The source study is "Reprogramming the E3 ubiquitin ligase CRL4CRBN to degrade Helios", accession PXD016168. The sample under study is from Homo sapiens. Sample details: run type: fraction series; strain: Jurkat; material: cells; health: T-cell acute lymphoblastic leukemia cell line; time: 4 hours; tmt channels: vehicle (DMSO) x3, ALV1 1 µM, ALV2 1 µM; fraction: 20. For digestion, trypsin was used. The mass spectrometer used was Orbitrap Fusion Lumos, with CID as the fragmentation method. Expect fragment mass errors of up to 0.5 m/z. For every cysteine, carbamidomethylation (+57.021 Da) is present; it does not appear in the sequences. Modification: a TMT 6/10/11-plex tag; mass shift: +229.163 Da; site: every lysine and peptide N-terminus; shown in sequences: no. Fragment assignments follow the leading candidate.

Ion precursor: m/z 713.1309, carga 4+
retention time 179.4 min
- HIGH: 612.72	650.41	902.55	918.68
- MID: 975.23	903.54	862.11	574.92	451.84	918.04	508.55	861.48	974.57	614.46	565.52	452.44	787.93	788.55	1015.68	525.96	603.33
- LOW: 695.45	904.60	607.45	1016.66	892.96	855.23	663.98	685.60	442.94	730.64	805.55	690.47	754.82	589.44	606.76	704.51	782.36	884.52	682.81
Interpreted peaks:
ion	m/z
y5	589.44
y6 +T	690.47
y7 +D	805.55
y8 +P	902.55
y8 2+	451.84
y9 +L	1015.68
y9 2+	508.55
b4	704.51
b11 2+	730.64
b12 2+ +D	787.93
b12 3+	525.96
b13 2+ +F	861.48
b13 3+	574.92
b14 2+ +I	918.04
b14 3+	612.72
b15 2+ +L	974.57
b15 3+	650.41
y8-H2O	884.52
y8 isotope	903.54
y9 isotope	1016.66
Peptide: HSLHVSLQQAEDFILPDTTEALR
P(correct): 0.99
Modifications: only the fixed ones; Calculated mass: 2848.4922 Da; Mass error: +0.8 ppm; Share of listed intensity explained: 64%; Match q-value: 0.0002; From protein: Rab GTPase-binding effector protein 1 (RABEP1, Q15276); Protein's organism: Homo sapiens